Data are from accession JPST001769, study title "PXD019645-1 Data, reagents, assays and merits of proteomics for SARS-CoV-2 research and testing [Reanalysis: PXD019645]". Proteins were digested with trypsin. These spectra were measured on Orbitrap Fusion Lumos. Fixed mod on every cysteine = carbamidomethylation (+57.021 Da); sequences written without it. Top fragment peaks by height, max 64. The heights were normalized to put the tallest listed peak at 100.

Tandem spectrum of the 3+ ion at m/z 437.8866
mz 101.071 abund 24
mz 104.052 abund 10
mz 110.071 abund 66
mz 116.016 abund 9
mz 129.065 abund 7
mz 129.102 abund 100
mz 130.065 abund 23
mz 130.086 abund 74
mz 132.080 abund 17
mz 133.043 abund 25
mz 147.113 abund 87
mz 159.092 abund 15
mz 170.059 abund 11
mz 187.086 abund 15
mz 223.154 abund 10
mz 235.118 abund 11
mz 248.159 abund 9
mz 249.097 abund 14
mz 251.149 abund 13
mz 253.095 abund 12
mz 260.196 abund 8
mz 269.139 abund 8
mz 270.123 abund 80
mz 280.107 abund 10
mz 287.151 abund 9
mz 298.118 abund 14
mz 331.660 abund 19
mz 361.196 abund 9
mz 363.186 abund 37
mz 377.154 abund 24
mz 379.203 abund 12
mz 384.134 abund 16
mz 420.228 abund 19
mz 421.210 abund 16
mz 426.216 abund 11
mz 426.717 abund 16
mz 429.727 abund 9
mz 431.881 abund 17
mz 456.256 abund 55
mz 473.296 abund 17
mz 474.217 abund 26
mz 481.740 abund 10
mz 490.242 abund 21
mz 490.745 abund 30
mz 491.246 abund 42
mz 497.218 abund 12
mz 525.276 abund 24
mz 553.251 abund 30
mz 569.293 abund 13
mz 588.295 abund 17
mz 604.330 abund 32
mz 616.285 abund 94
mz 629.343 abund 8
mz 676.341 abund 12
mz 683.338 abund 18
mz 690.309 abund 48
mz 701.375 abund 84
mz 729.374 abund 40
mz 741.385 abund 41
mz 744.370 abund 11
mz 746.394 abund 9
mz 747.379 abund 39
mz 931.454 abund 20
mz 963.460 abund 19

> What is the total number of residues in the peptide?
The peptide has 10 residues.

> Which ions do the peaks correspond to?
147.11 y1 +K
363.19 y3 +SE
491.25 y4 +Q
604.33 y5 +I
741.39 y6 +H
129.10 y1-H2O
130.09 y1-NH3
474.22 y4-NH3
426.72 y7-NH3++
490.75 y8-NH3++
298.12 b2-NH3
553.25 b4-H2O
690.31 b5-H2O
931.45 b7-H2O
101.07 a1
287.15 a2
431.88 precursor-H2O+++
110.07 immonium H
159.09 immonium W

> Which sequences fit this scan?
QWQQHIQSEK, probability 0.99

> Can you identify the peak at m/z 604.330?
Assignment for m/z 604.330: y5, i.e. the last 5 residues (IQSEK), charge 1+.

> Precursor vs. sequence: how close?
Theory gives m/z 437.8862; the error is then +0.9 ppm.